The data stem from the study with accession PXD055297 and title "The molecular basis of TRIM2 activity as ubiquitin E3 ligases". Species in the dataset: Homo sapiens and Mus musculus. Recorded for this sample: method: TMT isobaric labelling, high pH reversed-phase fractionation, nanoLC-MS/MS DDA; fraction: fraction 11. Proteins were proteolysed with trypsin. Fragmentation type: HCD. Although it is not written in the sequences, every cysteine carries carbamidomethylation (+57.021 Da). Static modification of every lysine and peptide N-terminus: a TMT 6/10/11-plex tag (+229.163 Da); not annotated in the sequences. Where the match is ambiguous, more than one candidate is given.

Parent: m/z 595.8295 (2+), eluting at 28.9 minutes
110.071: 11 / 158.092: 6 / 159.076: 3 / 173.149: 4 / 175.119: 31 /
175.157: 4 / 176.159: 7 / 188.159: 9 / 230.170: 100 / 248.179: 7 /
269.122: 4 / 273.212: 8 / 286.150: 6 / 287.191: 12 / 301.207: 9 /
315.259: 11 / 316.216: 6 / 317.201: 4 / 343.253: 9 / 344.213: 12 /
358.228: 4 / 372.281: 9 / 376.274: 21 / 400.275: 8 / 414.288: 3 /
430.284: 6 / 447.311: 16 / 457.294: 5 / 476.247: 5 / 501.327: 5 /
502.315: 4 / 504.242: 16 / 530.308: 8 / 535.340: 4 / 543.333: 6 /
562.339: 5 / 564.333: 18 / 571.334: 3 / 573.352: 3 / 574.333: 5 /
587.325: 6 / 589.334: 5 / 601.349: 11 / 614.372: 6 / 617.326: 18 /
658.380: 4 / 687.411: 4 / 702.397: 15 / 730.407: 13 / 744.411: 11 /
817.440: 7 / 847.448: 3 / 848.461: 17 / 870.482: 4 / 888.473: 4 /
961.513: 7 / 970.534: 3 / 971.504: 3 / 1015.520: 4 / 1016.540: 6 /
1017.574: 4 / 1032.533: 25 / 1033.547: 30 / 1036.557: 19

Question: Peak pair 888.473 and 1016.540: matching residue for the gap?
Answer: The interval measures 128.067 and matches glutamine (Q), residue mass 128.059.

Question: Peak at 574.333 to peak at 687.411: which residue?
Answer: The spacing of 113.078 matches leucine or isoleucine (L/I), whose residue mass is 113.084.

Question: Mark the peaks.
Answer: 175.119 -> y1, 574.333 -> y5, 687.411 -> y6, 847.448 -> y7, 344.213 -> b1, 504.242 -> b2, 617.326 -> b3, 730.407 -> b4, 817.440 -> b5, 888.473 -> b6, 1016.540 -> b7, 158.092 -> y1-17, 286.150 -> y2-17, 870.482 -> b6-18, 316.216 -> a1, 476.247 -> a2, 589.334 -> a3, 230.170 -> whole tag

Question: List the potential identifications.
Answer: {"NCLISAQR": "99%"}

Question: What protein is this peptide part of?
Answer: Inactive tyrosine-protein kinase 7 (Ptk7, Q8BKG3, Mus musculus), residues 927 to 934.

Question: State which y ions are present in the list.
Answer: y1, y5, y6 and y7.

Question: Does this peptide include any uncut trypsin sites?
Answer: No missed cleavages.